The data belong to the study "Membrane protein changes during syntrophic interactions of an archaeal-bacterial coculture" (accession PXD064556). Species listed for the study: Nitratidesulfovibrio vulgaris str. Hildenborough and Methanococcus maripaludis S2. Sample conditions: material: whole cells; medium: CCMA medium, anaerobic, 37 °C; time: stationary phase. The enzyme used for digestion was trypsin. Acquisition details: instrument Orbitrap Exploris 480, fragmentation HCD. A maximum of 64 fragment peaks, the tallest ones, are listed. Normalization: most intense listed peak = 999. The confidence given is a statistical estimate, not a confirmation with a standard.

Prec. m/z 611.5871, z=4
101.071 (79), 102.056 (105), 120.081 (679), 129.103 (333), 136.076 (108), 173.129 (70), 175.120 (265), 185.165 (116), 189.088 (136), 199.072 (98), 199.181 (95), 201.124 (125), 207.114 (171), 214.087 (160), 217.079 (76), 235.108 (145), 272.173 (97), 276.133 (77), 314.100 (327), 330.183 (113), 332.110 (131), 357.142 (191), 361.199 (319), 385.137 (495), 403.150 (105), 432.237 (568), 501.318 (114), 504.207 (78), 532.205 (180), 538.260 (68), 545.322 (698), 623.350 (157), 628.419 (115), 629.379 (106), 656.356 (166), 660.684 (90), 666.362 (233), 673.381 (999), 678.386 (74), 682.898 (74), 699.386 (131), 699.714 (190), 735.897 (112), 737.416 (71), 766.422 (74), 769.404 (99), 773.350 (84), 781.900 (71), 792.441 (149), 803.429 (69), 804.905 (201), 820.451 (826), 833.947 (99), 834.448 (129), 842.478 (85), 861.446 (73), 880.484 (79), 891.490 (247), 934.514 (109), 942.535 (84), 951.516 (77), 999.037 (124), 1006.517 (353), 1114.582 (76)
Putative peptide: FSLVEGQVLDKLYAGGHQGVVAR, probability 99%
Chemical formula: C110H175N31O32 | Explained intensity: 28% | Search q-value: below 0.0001 | Source protein: RNA methyltransferase, TrmH family, group 3 (DVU_0042, Q72G19)
Fragment assignments: 101.071 (imm Q), 102.056 (imm E), 120.081 (imm F), 136.076 (imm Y), 175.120 (y_1), 207.114 (a_2), 235.108 (b_2), 330.183 (b_3-H2O), 501.318 (y_5), 623.350 (y_18+++), 629.379 (y_6), 666.362 (y_19+++), 678.386 (y_13++), 699.386 (y_20+++), 699.714 (y_20+++ isotope), 735.897 (y_14++), 792.441 (y_15++), 880.484 (y_9), 934.514 (y_18++), 951.516 (y_10), 999.037 (y_19++), 1114.582 (y_11)
Further peaks fit a co-eluting peptide: ESDAFQLAWR, charge 2, m/z 611.80; its peaks: 332.110 (b_3), 361.199 (y_2), 403.150 (b_4), 432.237 (y_3), 545.322 (y_4), 673.381 (y_5), 820.451 (y_6), 891.490 (y_7), 1006.517 (y_8)